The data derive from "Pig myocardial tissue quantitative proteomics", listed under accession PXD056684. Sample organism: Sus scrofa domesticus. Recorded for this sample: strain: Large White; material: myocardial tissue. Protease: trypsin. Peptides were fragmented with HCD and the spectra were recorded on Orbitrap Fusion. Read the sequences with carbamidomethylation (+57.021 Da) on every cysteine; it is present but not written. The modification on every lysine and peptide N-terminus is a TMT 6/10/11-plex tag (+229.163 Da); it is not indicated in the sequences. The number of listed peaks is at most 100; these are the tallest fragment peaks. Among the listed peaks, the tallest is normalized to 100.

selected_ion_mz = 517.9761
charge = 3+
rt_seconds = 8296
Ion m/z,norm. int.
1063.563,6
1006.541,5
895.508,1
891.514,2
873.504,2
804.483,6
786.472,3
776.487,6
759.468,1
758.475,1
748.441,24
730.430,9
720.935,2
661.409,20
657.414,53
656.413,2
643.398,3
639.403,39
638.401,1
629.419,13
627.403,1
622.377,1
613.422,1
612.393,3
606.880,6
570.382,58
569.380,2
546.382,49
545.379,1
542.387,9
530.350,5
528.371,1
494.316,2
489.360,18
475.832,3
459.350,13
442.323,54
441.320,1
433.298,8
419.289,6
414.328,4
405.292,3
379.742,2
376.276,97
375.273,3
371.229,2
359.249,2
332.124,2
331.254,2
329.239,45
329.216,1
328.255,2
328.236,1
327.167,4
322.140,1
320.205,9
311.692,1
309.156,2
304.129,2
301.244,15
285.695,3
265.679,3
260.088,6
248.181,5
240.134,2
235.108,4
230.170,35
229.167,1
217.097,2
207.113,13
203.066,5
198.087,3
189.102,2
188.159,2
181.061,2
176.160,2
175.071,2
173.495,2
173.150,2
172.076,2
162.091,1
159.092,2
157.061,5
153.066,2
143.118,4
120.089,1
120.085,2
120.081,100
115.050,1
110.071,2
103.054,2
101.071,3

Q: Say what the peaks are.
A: immonium Q (101.071); immonium F (120.081); SD-CO internal (175.071); SD internal (203.066); SF-CO internal (207.113); SF-H2O internal (217.097); intact tag (230.170); SF internal (235.108); SDG internal (260.088); a(1) (301.244); SFS-H2O internal (304.129); SFS internal (322.140); b(1) (329.239); y(1)-NH3 (359.249); y(1) (376.276); a(2) (414.328); b(2) (442.323); y(2) (489.360); y(3)-H2O (528.371); a(3) (542.387); y(3) (546.382); b(3) (570.382); a(4) (629.419); b(4)-H2O (639.403); y(4)-H2O (643.398); b(4) (657.414); y(4) (661.409); y(5)-H2O (730.430); y(5) (748.441); a(5) (776.487); b(5)-H2O (786.472); b(5) (804.483); b(6)-H2O (873.504); b(6) (891.514); y(6) (895.508); b(7) (1006.541); b(8) (1063.563)

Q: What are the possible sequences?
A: VLQSFSDGLK
ID confidence: almost certain, 99%

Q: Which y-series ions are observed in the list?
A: y1, y2, y3, y4, y5 and y6.

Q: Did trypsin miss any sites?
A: No.